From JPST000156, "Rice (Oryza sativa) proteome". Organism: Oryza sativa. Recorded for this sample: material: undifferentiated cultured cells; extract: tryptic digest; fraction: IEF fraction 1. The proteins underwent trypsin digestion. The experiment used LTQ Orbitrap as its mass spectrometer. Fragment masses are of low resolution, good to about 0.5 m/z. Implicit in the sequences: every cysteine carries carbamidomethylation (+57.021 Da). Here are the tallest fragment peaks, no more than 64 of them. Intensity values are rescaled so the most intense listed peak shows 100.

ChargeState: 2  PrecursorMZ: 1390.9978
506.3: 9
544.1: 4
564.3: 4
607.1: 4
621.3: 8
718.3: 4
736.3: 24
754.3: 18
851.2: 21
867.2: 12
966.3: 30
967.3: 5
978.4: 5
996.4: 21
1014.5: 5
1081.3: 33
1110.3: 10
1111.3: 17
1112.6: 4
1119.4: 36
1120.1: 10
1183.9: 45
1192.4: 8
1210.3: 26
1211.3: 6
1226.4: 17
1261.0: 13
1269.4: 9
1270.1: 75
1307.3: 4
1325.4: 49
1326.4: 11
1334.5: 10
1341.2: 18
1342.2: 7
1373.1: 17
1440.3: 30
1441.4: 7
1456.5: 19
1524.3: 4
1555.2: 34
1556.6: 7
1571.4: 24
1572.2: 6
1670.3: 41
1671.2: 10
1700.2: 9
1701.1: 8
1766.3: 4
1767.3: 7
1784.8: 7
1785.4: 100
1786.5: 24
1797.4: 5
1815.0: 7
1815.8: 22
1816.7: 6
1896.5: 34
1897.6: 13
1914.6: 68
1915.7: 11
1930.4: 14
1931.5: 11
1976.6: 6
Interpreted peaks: 506.3 (y4); 621.3 (y5); 851.2 (y7); 966.3 (y8); 1081.3 (y9); 1210.3 (y10); 1325.4 (y11); 1440.3 (y12); 1555.2 (y13); 1670.3 (y14); 1785.4 (y15); 1914.6 (y16); 1014.5 (y17++); 1119.4 (y19++); 1183.9 (y20++); 1270.1 (y22++); 1334.5 (y23++); 544.1 (b5); 754.3 (b7); 867.2 (b8); 996.4 (b9); 1111.3 (b10); 1226.4 (b11); 1341.2 (b12); 1456.5 (b13); 1571.4 (b14); 1815.8 (b16); 1930.4 (b17); 718.3 (y6-H2O); 1307.3 (y11-H2O); 1767.3 (y15-H2O); 1110.3 (y19-H2O++); 1261.0 (y22-H2O++); 978.4 (b9-H2O); 1797.4 (b16-H2O); 736.3 (b7-H2O or y6); 967.3 (y8 isotope); 1211.3 (y10 isotope); 1326.4 (y11 isotope); 1342.2 (b12 isotope); 1441.4 (y12 isotope); 1572.2 (b14 isotope); 1671.2 (y14 isotope); 1786.5 (y15 isotope); 1816.7 (b16 isotope); 1915.7 (y16 isotope); 1931.5 (b17 isotope)
Peptide candidates:
1. IEGDEPILEDDDDDEDDDDDEDDK, 99%
Modifications: none
Precursor mass error: -5.1 ppm
Share of listed intensity explained: 86%
Bond coverage: 17 of 23
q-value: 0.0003
Source protein: Nascent polypeptide associated complex alpha chain (Os01g0938900, Q7F347)
Position in protein: 20-43
Organism: Oryza sativa
Observed mass: 2779.981 Da
Residues whose order the peaks leave open: G3-D4, P6-I7, E21-K24